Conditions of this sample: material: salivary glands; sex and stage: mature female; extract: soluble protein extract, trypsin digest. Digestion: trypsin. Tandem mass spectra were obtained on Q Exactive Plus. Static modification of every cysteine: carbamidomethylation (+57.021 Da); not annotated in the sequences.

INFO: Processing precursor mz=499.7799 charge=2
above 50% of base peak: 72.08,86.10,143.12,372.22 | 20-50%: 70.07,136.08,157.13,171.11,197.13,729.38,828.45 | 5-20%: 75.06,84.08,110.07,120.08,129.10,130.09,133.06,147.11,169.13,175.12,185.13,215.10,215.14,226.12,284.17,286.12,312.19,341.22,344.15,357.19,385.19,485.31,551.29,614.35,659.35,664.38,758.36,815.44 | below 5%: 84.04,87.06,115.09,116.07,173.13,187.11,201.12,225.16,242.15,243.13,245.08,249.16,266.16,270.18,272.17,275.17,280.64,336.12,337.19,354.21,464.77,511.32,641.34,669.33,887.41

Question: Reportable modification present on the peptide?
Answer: No, none.

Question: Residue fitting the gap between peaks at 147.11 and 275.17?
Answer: Subtraction gives 128.06, which matches the residue mass of glutamine (Q) (128.06).

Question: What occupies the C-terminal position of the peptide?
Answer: Lysine (K)

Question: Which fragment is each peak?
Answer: 147.11 -> y1, 275.17 -> y2, 372.22 -> y3, 485.31 -> y4, 614.35 -> y5, 729.38 -> y6, 828.45 -> y7, 171.11 -> b2, 270.18 -> b3, 129.10 -> y1-H2O, 130.09 -> y1-NH3, 354.21 -> y3-H2O, 143.12 -> a2, 187.11 -> int(VD-CO), 215.10 -> int(VD), 215.14 -> int(EL-CO), 226.12 -> int(PQ), 243.13 -> int(EL), 245.08 -> int(DE), 344.15 -> int(VDE), 70.07 -> imm(P), 72.08 -> imm(V), 84.04 -> imm(E-H2O), 84.08 -> imm(K-NH3), 86.10 -> imm(L/I)

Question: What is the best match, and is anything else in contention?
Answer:
1. GIVDELPQK, probability 99%